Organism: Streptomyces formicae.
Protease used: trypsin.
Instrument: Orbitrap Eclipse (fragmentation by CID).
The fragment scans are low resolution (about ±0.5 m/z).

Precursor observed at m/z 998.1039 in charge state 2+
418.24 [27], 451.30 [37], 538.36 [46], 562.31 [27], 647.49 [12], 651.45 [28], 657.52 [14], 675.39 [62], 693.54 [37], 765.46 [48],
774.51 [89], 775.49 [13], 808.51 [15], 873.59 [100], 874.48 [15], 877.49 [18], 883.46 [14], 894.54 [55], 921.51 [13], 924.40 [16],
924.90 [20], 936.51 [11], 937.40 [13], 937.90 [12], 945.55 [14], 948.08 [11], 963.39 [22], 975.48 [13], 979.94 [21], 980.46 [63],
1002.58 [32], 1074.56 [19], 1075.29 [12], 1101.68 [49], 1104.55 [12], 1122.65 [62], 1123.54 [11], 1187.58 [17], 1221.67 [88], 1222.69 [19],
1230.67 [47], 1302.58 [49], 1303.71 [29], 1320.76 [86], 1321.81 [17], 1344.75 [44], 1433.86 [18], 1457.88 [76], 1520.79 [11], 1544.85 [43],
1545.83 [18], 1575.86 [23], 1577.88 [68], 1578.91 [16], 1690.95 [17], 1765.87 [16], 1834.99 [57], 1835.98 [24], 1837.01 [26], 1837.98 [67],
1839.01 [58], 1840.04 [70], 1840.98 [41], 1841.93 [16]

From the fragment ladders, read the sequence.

Taking the precursor at m/z 998.1039 with its charge of 2+, we get a neutral mass of 1994.193 Da.

y series | from C-terminus | start H2O + H+ (19.018):
y1 451.30: +432.28 = K(+304.21)
y2 538.36: +87.06 = S
y3 651.45: +113.09 = L/I
y4 765.46: +114.01 = N
y5 894.54: +129.08 = E
y7 1122.65: +228.11 = a gap that fits D + L/I, or E + V, or M + P, or N + N (order open)
y8 1221.67: +99.02 = V
y9 1320.76: +99.09 = V
y10 1433.86: +113.10 = L/I
y11 1520.79: +86.93 = S
y12 1577.88: +57.09 = G
From: last y ion; to: whole peptide (MH+); difference: 417.32 = L/I with the terminal +304.21

b ladder from the N-terminus, baseline proton = 1.007:
b1 418.24: +417.23 = L/I with the terminal +304.21
b3 562.31: +144.07 = a gap that fits G + S (order open)
b4 675.39: +113.08 = L/I
b5 774.51: +99.12 = V
b6 873.59: +99.08 = V
b7 1002.58: +128.99 = E
b8 1101.68: +99.10 = V
b9 1230.67: +128.99 = E
b10 1344.75: +114.08 = N
b11 1457.88: +113.13 = L/I
b12 1544.85: +86.97 = S
Spacing between the final b ion and MH+ minus water: 432.34 = K(+304.21)

The spectrum is assigned to [TMTpro]-LGSIVVEVENLSK[TMTpro], calculated mass 1994.191 Da. The ladders do not distinguish L from I.

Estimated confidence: high
What each peak is: 873.59 is b6; 774.51 is b5; 1221.67 is y8; 1320.76 is y9; 1457.88 is b11; 1577.88 is y12; 1122.65 is y7; 675.39 is b4; 894.54 is y5; 1101.68 is b8; 765.46 is y4; 1230.67 is b9; 538.36 is y2; 1344.75 is b10; 1544.85 is b12; 451.30 is y1; 1002.58 is b7; 651.45 is y3; 562.31 is b3; 418.24 is b1; 1222.69 is y8 isotope; 877.49 is y5-NH3; 1433.86 is y10; 1545.83 is b12 isotope; 1321.81 is y9 isotope; 1578.91 is y12 isotope; 874.48 is b6 isotope; 657.52 is b4-H2O; 775.49 is b5 isotope; 975.48 is y6-H2O; 647.49 is a4; 1104.55 is y7-H2O; 1123.54 is y7 isotope; 1520.79 is y11